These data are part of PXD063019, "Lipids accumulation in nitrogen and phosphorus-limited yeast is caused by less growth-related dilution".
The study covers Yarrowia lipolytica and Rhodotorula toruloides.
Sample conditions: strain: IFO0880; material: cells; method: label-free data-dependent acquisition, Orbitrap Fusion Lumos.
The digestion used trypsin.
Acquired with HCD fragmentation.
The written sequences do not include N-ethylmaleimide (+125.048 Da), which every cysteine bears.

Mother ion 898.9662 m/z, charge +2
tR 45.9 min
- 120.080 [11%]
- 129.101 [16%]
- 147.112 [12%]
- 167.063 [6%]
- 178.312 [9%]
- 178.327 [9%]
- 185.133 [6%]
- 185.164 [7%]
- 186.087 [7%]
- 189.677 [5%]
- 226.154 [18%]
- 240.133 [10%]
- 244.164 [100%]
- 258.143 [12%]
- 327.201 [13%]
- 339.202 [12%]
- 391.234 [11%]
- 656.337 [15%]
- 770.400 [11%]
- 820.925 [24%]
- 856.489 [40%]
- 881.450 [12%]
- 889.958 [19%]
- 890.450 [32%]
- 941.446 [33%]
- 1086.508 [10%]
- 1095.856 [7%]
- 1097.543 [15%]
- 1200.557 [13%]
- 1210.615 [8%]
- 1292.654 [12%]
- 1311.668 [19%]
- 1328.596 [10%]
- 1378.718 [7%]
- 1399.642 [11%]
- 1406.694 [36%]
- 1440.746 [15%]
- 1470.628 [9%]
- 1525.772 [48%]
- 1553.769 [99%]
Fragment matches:
* 147.112 = y1
* 244.164 = y2
* 391.234 = y3
* 941.446 = y9
* 1097.543 = y10
* 1210.615 = y11
* 1311.668 = y12
* 656.337 = y12^2
* 1440.746 = y13
* 770.400 = y14^2
* 820.925 = y15^2
* 258.143 = b3
* 856.489 = b8
* 1292.654 = b13
* 1406.694 = b14
* 1553.769 = b15
* 226.154 = y2-18
* 240.133 = b3-18
* 339.202 = b4-18
* 129.101 = a2
* 1525.772 = a15
* 889.958 = p-18^2
* 890.450 = p-17^2
* 186.087 = internal GQ
* 120.080 = F immonium
Candidate: GVTVETIRPGD(-h2o)GQNFPK
P(correct): 85%
Modified residues: dehydration on D11
Molecular formula: C79H125N23O25
Mass error: -2.1 ppm
Share of listed intensity explained: 83%
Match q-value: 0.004
Order not fixed by the main ion series: G1-V2, P9-Q13